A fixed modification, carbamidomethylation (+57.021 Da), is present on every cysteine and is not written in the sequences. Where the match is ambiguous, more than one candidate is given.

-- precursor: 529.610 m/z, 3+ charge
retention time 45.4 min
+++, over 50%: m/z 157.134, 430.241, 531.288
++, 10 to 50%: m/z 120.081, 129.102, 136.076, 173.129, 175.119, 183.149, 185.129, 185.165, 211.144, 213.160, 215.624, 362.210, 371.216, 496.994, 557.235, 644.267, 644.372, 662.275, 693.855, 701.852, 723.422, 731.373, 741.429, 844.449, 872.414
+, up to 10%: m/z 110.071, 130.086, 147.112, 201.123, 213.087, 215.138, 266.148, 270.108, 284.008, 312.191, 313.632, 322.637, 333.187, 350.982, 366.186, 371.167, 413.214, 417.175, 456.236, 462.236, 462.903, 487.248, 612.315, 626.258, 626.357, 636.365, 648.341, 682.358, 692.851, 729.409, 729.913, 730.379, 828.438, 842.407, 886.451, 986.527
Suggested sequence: AIPN(deam)GFGTSPLTPSAR
Match probability: 99%
Modified residues: deamidation on N4
Calculated monoisotopic mass: 1585.8100 Da
Matched intensity: 57%
Bond coverage: 8 of 15
Protein: Nuclear distribution protein nudE-like 1 (NDEL1, Q9GZM8)
Species: Homo sapiens
Annotation: imm F (120.081) | a2+ (157.134) | y1+ (175.119) | internal IP-CO (183.149) | b2+ (185.129) | internal IP (211.144) | internal PN(deam) (213.087) | internal LT (215.138) | y4++ (215.624) | y5++ (266.148) | internal PN(deam)G (270.108) | internal PLT (312.191) | y3+ (333.187) | y7-H2O++ (362.210) | y7++ (371.216) | y4-NH3+ (413.214) | internal PN(deam)GF (417.175) | y4+ (430.241) | y5+ (531.288) | y6-H2O+ (626.357) | y6+ (644.372) | y14-H2O++ (692.851) | y14++ (701.852) | y7-H2O+ (723.422) | y7+ (741.429) | y10+ (986.527)

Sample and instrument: The sample was taken from Homo sapiens. The proteins were cleaved with trypsin. Fragmentation | HCD.